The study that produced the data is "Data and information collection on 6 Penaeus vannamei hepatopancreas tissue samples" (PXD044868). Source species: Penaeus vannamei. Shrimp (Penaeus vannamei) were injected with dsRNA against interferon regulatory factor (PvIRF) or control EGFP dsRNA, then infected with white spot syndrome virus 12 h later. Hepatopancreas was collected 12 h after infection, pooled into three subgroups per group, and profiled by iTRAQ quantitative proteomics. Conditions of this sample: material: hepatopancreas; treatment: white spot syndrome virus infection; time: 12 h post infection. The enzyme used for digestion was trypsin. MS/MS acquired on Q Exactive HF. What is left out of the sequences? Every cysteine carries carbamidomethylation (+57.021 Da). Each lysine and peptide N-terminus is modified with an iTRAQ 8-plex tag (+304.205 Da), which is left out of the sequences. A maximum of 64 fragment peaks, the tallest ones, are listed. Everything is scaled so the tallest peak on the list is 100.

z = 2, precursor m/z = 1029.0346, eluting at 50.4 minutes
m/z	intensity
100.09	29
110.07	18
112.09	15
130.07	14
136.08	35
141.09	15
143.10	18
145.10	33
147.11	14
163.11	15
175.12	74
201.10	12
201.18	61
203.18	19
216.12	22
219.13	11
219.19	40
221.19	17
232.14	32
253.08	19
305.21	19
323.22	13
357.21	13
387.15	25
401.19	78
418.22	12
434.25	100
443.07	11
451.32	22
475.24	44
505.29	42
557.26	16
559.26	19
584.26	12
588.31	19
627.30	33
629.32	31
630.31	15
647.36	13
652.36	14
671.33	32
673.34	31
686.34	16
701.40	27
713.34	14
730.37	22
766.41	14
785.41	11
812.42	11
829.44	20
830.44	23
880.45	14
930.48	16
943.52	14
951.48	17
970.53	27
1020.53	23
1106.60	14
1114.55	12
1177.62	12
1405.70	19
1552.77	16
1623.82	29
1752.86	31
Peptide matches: {"EAFNNAYLELGGLGER": 0.99}
Mods: only the fixed ones; Molecular formula: C84[13C]7H141N24[15N]O29; Monoisotopic mass: 2056.0532 Da; Error: +0.7 ppm; Intensity explained: 36%; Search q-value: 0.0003; Neutral mass: 2056.055 Da; Residues the ladder does not order: G11-E15
Peak labels:
  112.09 imm R-NH3
  136.08 imm Y
  175.12 y(1)+
  434.25 b(1)+
  505.29 b(2)+
  588.31 y(6)+
  652.36 b(3)+
  701.40 y(7)+
  766.41 b(4)+
  812.42 y(15)++
  830.44 y(8)+
  880.45 b(5)+
  943.52 y(9)+
  951.48 b(6)+
  1020.53 p-NH3++
  1106.60 y(10)+
  1114.55 b(7)+
  1177.62 y(11)+
  1405.70 y(13)+
  1552.77 y(14)+
  1623.82 y(15)+